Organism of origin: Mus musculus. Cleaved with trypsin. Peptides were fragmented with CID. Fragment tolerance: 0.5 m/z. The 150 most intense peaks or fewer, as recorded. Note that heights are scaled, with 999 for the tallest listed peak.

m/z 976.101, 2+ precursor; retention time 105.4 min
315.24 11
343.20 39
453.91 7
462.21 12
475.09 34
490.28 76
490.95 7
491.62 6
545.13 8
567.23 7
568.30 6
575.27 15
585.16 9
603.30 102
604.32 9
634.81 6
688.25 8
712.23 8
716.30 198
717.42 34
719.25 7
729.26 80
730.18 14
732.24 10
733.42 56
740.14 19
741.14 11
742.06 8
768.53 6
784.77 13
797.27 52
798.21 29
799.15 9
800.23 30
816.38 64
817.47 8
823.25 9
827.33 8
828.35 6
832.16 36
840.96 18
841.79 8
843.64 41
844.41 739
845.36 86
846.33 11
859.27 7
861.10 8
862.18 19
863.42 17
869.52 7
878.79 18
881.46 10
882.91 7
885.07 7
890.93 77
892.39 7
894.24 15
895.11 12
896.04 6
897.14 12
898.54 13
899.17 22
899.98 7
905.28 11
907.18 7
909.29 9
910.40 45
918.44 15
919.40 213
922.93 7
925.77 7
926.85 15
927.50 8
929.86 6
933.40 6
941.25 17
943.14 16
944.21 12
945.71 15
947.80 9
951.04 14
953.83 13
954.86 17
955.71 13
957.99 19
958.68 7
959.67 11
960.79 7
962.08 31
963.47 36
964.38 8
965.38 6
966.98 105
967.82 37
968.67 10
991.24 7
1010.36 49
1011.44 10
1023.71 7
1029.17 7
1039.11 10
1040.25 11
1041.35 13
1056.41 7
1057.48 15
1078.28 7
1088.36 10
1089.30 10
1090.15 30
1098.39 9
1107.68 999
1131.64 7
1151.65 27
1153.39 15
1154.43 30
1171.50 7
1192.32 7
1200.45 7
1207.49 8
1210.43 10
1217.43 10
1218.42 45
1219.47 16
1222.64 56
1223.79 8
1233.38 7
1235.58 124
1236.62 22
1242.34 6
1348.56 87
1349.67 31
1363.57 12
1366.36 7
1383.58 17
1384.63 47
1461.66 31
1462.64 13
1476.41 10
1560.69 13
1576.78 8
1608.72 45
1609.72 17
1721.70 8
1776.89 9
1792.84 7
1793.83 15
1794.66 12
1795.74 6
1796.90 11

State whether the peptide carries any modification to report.
Yes. Reportable: a TMT 6/10/11-plex tag on the N-terminus.

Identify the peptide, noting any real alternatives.
(tmt)-LFLLQPPLAPSGLSLR - 99%

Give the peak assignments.
343.20 b(1), 490.28 b(2), 603.30 b(3), 604.32 b(3) 13C, 716.30 b(4), 717.42 b(4) 13C, 729.26 y(7), 730.18 y(7) 13C, 800.23 y(8), 816.38 a(5), 844.41 b(5), 845.36 b(5) 13C, 966.98 p-H2O^2+, 1107.68 y(11), 1151.65 b(8), 1218.42 y(12)-NH3, 1219.47 y(12)-NH3 13C, 1222.64 b(9), 1223.79 b(9) 13C, 1235.58 y(12), 1236.62 y(12) 13C, 1348.56 y(13), 1349.67 y(13) 13C, 1461.66 y(14), 1462.64 y(14) 13C, 1608.72 y(15), 1609.72 y(15) 13C